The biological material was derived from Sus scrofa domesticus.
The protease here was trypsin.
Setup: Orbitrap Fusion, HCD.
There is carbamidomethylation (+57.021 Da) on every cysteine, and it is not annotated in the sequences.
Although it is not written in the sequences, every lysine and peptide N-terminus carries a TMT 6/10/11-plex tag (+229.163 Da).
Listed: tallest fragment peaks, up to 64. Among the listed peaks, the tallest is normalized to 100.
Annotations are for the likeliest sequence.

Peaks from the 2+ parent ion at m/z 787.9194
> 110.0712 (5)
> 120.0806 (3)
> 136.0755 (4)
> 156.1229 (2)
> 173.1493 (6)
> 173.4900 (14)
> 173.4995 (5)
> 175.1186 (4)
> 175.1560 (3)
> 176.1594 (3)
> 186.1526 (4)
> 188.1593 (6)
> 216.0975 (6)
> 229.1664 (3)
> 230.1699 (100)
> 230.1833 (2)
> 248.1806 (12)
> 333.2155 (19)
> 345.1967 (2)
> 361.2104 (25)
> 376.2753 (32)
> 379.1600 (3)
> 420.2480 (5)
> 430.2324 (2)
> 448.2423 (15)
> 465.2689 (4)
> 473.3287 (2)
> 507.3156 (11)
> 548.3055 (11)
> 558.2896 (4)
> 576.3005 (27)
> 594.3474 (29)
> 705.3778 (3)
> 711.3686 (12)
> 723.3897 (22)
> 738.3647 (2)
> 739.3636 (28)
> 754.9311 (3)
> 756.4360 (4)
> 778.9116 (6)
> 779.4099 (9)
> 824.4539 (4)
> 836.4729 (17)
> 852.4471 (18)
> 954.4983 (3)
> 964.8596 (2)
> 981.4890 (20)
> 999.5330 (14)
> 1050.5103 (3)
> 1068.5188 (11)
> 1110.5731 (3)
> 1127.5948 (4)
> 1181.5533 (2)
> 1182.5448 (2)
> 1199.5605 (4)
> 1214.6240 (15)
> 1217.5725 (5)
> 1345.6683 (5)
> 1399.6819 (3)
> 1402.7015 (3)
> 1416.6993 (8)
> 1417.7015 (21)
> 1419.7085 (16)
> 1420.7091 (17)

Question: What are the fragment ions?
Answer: 136.0755: imm. Y | 216.0975: SQ internal | 230.1699: tag ion | 333.2155: a(1) | 361.2104: b(1) | 376.2753: y(1) | 379.1600: SQY internal | 420.2480: a(2) | 430.2324: b(2)-18 | 448.2423: b(2) | 507.3156: y(2) | 548.3055: a(3) | 558.2896: b(3)-18 | 576.3005: b(3) | 594.3474: y(3) | 705.3778: y(4)-18 | 711.3686: a(4) | 723.3897: y(4) | 739.3636: b(4) | 778.9116: precursor-18^2 | 779.4099: precursor-17^2 | 824.4539: a(5) | 836.4729: y(5) | 852.4471: b(5) | 981.4890: b(6) | 999.5330: y(6) | 1050.5103: b(7)-18 | 1068.5188: b(7) | 1110.5731: y(7)-17 | 1127.5948: y(7) | 1181.5533: b(8)-18 | 1182.5448: b(8)-17 | 1199.5605: b(8) | 1214.6240: y(8)

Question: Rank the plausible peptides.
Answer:
#1 MSQYLESMK (prob. 0.99)

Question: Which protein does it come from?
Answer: NADH-cytochrome b5 reductase 3 (CYB5R3, P83686), residues 98 to 106; it is shared, with other genes numbering 7.

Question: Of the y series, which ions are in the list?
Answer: y1, y2, y3, y4, y5, y6, y7 and y8.

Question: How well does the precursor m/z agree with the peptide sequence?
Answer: Referenced to the computed m/z of 787.9198, the error is -0.5 ppm.